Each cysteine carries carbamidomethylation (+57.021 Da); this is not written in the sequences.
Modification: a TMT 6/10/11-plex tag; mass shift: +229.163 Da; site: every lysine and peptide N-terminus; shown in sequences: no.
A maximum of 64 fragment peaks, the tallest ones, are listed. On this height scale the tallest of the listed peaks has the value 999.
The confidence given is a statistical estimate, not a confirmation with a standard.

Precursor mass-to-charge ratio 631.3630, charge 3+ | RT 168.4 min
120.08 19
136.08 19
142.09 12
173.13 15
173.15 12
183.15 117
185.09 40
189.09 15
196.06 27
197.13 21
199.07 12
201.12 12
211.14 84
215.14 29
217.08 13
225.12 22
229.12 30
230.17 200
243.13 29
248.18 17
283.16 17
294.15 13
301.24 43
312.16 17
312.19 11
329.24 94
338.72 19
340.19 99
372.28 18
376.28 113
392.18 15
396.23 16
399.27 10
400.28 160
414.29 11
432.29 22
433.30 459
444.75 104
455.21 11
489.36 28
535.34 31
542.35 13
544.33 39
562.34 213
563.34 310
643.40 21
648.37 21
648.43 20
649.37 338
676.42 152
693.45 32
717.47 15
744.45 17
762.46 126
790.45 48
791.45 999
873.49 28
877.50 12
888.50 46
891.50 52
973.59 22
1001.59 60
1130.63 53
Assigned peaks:
376.28: y(1)+ +K
433.30: y(2)+ +G
562.34: y(3)+ +E
649.37: y(4)+ +S
762.46: y(5)+ +L
891.50: y(6)+ +E
329.24: b(1)+ +V
400.28: b(2)+ +A
563.34: b(3)+ +Y
676.42: b(4)+ +L
791.45: b(5)+ +D
888.50: b(6)+ +P
1001.59: b(7)+ +L
1130.63: b(8)+ +E
544.33: y(3)-H2O+
744.45: y(5)-H2O+
873.49: y(6)-H2O+
301.24: a(1)+
372.28: a(2)+
535.34: a(3)+
648.43: a(4)+
973.59: a(7)+
173.13: internal LS-CO
183.15: internal PL-CO
189.09: internal SE-CO
199.07: internal SE-H2O
201.12: internal LS
211.14: internal PL
215.14: internal LE-CO
217.08: internal SE
225.12: internal LE-H2O
229.12: internal LD
243.13: internal LE
340.19: internal PLE
392.18: internal YLD
455.21: internal DPLE
136.08: immonium Y
230.17: cleaved tag
Rank 1: VAYLDPLELSEGK [firm, 99%]
Molecular formula: C81[13C]8H144N16[15N]2O26 | Explained intensity: 88% | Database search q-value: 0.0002 | Neutral mass: 1891.067 Da
Looks chimeric with: LAQTFSPSIDILK, 3+, precursor 631.05. Ions: b(2)+ 414.29, y(2)+ 489.36, b(3)+ 542.35, b(4)+ 643.40, y(4)+ 717.47, b(6)+ 877.50

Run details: The biological source of the sample is Homo sapiens. Sample details: material: lung tissue; clinical group: never-smoker lung adenocarcinoma without EGFR or ALK alteration; extract: tryptic peptides, high-pH reversed-phase fraction, global proteome; fraction: 19. The peptides result from digestion with trypsin. Acquisition details: instrument Q Exactive, fragmentation HCD.